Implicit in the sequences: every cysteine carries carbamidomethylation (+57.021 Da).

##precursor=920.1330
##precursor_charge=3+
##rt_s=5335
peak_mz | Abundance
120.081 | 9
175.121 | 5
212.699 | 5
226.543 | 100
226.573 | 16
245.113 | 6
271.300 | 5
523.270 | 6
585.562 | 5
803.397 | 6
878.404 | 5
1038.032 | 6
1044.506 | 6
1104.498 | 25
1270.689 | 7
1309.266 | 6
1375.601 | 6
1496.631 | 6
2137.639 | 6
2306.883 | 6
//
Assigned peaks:
- 120.08: Imm-F
- 175.12: y1
- 878.40: y7
- 1104.50: y9
- 1270.69: b12
- 1375.60: y12
Leading candidate: AAMRPLGISM(+15.99)ILIGVDPENGPQCFR
Estimated probability: 35%
Competing matches: AAM(+15.99)RPLGISMILIGVDPENGPQCFR (confidence 25%)
Observed mass: 2757.377 Da

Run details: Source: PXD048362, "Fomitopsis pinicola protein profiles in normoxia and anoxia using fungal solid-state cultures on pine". The sample comes from Fomitopsis pinicola. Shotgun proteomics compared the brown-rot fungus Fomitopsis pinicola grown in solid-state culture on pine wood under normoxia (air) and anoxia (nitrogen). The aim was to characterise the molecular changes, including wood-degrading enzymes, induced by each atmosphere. The protease here was trypsin. The peptides were measured on Orbitrap Exploris 480.